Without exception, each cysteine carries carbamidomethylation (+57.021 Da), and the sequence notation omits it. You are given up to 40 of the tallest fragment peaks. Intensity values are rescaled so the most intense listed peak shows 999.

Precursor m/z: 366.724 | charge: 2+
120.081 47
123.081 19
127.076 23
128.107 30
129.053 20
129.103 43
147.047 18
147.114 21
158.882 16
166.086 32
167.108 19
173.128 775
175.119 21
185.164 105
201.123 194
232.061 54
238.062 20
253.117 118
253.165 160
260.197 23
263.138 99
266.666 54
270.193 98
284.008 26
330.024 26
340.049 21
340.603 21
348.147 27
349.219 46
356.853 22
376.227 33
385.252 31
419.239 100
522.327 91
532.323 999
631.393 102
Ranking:
  TVIRPF (probable)
Molecular formula: C35H57N9O8 | Calculated monoisotopic mass: 731.4330 Da | Share of listed intensity explained: 70% | Backbone bonds with an ion: 5 of 5 | Observed mass: 731.433 Da | Order taken from the database: none
Peaks accounted for:
- 120.081: imm F
- 166.086: y_1
- 173.128: a_2
- 201.123: b_2
- 263.138: y_2
- 266.666: y_4^2
- 270.193: IR internal
- 419.239: y_3
- 532.323: y_4
- 631.393: y_5

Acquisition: Organism(s): Homo sapiens. The fragments were produced by HCD.